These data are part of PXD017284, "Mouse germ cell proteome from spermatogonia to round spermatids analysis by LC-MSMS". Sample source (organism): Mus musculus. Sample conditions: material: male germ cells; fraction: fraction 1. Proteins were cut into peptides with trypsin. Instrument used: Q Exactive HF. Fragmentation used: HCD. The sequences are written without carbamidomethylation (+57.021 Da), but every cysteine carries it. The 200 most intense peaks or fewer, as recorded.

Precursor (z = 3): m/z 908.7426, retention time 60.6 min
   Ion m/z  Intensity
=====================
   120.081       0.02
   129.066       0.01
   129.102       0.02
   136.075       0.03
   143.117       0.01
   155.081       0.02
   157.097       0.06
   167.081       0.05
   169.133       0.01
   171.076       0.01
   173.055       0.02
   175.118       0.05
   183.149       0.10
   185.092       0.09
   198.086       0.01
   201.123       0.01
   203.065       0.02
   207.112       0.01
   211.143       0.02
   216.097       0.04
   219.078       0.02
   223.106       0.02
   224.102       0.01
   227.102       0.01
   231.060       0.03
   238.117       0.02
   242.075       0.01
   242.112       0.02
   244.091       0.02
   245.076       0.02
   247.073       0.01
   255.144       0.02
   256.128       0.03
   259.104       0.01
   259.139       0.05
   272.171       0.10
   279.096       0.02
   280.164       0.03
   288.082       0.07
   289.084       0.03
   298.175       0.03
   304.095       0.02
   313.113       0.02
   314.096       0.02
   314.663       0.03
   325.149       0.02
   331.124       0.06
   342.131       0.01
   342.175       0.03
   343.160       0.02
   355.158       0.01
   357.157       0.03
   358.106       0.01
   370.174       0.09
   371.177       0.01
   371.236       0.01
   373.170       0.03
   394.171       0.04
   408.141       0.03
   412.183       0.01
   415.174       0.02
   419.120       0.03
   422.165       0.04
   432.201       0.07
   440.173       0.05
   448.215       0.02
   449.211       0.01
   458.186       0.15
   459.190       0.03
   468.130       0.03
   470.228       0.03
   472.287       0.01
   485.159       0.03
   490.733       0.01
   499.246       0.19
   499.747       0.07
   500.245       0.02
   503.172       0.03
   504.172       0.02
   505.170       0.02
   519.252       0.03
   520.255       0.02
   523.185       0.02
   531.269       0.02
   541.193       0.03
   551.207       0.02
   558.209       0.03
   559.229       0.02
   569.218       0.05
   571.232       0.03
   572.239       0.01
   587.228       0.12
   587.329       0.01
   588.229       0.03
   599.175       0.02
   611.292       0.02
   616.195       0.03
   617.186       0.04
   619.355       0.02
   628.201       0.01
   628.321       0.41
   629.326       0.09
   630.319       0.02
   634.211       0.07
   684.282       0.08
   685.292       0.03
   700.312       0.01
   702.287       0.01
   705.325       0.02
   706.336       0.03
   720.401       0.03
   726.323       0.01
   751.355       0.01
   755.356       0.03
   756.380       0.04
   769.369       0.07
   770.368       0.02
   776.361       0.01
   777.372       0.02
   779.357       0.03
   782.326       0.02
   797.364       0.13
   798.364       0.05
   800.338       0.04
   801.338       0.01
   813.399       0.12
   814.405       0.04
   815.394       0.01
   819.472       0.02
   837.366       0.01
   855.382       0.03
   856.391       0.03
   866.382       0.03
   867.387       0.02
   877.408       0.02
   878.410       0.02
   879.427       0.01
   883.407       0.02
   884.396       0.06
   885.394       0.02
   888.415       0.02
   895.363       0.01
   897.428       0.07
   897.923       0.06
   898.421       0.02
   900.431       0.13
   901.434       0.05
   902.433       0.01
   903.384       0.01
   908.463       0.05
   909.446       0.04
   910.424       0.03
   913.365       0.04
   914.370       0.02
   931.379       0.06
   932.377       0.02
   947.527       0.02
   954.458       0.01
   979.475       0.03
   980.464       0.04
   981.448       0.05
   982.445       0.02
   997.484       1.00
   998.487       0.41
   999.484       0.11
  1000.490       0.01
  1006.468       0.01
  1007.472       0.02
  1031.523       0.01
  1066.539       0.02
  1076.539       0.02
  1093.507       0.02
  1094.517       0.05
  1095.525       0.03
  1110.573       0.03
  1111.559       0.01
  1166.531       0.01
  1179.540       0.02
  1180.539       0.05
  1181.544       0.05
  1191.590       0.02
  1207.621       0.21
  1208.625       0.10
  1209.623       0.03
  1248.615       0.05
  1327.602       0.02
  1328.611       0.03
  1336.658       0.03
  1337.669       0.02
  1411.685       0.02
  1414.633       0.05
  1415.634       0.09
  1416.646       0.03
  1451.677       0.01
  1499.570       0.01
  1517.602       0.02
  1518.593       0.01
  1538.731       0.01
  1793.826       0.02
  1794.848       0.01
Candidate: GDSQDMPSLPGTSDEPIPSGQPVCPR
Assignment confidence: 0.99
PTMs: only the fixed ones
Monoisotopic mass: 2723.2167 Da
Mass error: -3.9 ppm
Matched intensity: 65%
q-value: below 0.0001
Protein match: Germ cell nuclear acidic protein (Gcna, A0A1D9BZF0)
Protein's organism: Mus musculus
Precursor neutral mass: 2723.206 Da
Residues the ladder does not order: G1-D2, S3-D5, P7-L9, P10-T12
Fragment ions: 155.081 = int(PG), 157.097 = int(PS-CO), 167.081 = int(PS-H2O), 173.055 = b2, 175.118 = y1, 183.149 = int(LP-CO), 185.092 = int(PS), 198.086 = int(SQ-H2O), 201.123 = int(SL), 203.065 = int(DS), 211.143 = int(LP), 216.097 = int(SQ), 219.078 = int(DM-CO), 224.102 = int(PSG-H2O), 227.102 = int(EP), 238.117 = int(PGT-H2O), 242.075 = b3-H2O, 242.112 = int(PSG), 244.091 = int(QD), 245.076 = int(DE), 247.073 = int(DM), 255.144 = y2-NH3, 256.128 = int(PGT), 272.171 = y2, 280.164 = int(PSL-H2O), 298.175 = int(PSL), 313.113 = int(DSQ-H2O), 314.663 = y5++, 331.124 = int(DSQ), 342.131 = int(DEP), 343.160 = int(PGTS), 357.157 = int(PVC), 370.174 = int(PSGQ), 371.177 = int(PSGQ) 13C, 415.174 = y3-NH3, 432.201 = y3, 458.186 = int(PGTSD), 459.190 = int(PGTSD) 13C, 485.159 = b5-H2O, 490.733 = y9-NH3++, 499.246 = y9++, 499.747 = y9++ 13C, 500.245 = y9++ 13C2, 503.172 = b5, 504.172 = b5 13C, 531.269 = y4, 587.228 = int(PGTSDE), 588.229 = int(PGTSDE) 13C, 611.292 = y5-NH3, 616.195 = b6-H2O, 617.186 = b6-NH3, 628.321 = y5, 629.326 = y5 13C, 634.211 = b6, 756.380 = y6, 813.399 = y7, 814.405 = y7 13C, 883.407 = y8-NH3, 888.415 = y17-H2O++, 897.428 = y17++, 897.923 = y17++ 13C, 898.421 = y17++ 13C2, 900.431 = y8, 901.434 = y8 13C, 902.433 = y8 13C2, 903.384 = a9, 913.365 = b9-H2O, 914.370 = b9-H2O 13C, 931.379 = b9, 932.377 = b9 13C, 979.475 = y9-H2O, 980.464 = y9-NH3, 997.484 = y9, 998.487 = y9 13C, 999.484 = y9 13C2, 1000.490 = y9 13C3, 1110.573 = y10, 1207.621 = y11, 1208.625 = y11 13C, 1209.623 = y11 13C2, 1336.658 = y12, 1337.669 = y12 13C, 1451.677 = y13, 1517.602 = b15, 1518.593 = b15 13C, 1538.731 = y14
Further peaks fit a co-eluting peptide: DDGISFSSQTAWAGSER, 2+, precursor 907.40. Ions: 231.060 = b2, 288.082 = b3, 448.215 = y4, 519.252 = y5, 705.325 = y6, 776.361 = y7, 877.408 = y8, 1179.540 = y11